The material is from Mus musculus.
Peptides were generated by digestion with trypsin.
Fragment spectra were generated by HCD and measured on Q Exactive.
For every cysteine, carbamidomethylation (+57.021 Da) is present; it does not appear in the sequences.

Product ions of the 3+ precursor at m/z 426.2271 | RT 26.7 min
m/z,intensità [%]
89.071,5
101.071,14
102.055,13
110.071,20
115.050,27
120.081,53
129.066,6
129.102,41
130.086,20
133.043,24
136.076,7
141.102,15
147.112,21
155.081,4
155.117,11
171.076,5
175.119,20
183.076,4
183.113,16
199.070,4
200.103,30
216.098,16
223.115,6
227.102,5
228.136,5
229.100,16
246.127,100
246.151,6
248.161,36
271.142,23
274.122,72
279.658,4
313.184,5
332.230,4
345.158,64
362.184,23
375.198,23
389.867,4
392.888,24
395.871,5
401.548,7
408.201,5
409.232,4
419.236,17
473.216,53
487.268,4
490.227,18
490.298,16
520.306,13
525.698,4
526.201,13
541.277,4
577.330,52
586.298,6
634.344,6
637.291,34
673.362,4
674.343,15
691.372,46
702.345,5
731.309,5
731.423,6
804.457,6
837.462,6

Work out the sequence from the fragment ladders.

Given a precursor m/z of 426.2271 and a charge of 3+, the neutral mass equals 1275.659 Da.

y series | from C-terminus | start H2O + H+ (19.018):
y1 147.112: +128.094 = K
y2 248.161: +101.049 = T
y(n) 490.298: +242.137 = a gap consistent with E + L/I, or K + N
y(n) 577.330: +87.032 = S
y(n) 691.372: +114.042 = N
y(n) 804.457: +113.085 = L/I
What remains between the final y ion and the whole peptide (MH+)? 472.21 = a stretch of undetermined residues

From the N-terminus, the b series, with one proton (1.007) as its origin:
b2 274.122: +273.115 = a gap consistent with C(+57.02) + L/I, or S + W
b3 345.158: +71.036 = A
b4 473.216: +128.058 = Q
b5 586.298: +113.082 = L/I

Sequence with mass gaps: [gap 273.115]AQLNS[gap 242.137]TK. Read L as L or I.

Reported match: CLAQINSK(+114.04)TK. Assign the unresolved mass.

C(+57.02)L weighs 273.115, for the gap of 273.115.
K(+114.04) weighs 242.138, for the gap of 242.137.
Calculated mass 1275.661 Da; observed 1275.659 Da.

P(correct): 0.99
Fragment assignments:
* 147.112 = y1
* 248.161 = y2
* 490.298 = y3
* 577.330 = y4
* 691.372 = y5
* 804.457 = y6
* 274.122 = b2
* 345.158 = b3
* 473.216 = b4
* 586.298 = b5
* 129.102 = y1-H2O
* 130.086 = y1-NH3
* 673.362 = y5-H2O
* 674.343 = y5-NH3
* 133.043 = a1
* 246.127 = a2
* 200.103 = internal AQ
* 228.136 = internal IN
* 313.184 = internal LAQ
* 101.071 = imm. Q